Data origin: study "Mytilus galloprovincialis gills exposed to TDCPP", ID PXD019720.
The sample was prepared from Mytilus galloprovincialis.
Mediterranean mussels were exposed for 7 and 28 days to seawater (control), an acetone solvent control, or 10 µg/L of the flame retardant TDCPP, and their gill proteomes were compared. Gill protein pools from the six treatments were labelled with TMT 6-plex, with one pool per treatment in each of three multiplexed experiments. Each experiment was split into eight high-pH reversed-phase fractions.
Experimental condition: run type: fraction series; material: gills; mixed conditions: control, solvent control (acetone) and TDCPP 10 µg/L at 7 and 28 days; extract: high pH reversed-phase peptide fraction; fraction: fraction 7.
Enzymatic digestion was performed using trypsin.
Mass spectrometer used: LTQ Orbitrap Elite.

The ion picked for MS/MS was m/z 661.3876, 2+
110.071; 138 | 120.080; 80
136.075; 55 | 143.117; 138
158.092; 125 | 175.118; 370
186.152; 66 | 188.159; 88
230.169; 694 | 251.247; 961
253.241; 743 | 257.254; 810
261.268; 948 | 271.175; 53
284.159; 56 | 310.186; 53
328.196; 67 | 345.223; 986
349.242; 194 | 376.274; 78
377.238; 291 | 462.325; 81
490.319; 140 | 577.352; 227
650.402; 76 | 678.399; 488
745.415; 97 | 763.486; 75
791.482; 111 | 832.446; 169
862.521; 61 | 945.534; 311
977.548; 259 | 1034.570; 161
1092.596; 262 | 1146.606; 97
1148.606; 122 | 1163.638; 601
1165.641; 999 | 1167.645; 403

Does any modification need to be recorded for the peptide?
Yes, namely a TMT 6/10/11-plex tag on the N-terminus.

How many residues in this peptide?
The peptide has 10 residues.

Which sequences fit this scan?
{"[+229.1629]-FLSTIADGIR": "secure, 99%"}

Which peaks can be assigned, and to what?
[(120.080, "F immonium"), (158.092, "y1-NH3"), (175.118, "y1"), (230.169, "cleaved tag"), (271.175, "y2-NH3"), (328.196, "y3-NH3"), (345.223, "y3"), (349.242, "a1"), (377.238, "b1"), (462.325, "a2"), (490.319, "b2"), (577.352, "b3"), (650.402, "a4"), (678.399, "b4"), (745.415, "y7"), (763.486, "a5"), (791.482, "b5"), (832.446, "y8"), (862.521, "b6"), (945.534, "y9"), (977.548, "b7"), (1034.570, "b8")]

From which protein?
Serine racemase (MGAL_10B027762, A0A8B6DLN8), residues 231 to 240.

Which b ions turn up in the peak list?
b1, b2, b3, b4, b5, b6, b7 and b8.

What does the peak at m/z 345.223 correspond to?
m/z 345.223 is due to y3, that is, the last 3 residues (GIR), charge 1+.

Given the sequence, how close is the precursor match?
The m/z should be 661.3875 in theory, so the error is +0.2 ppm.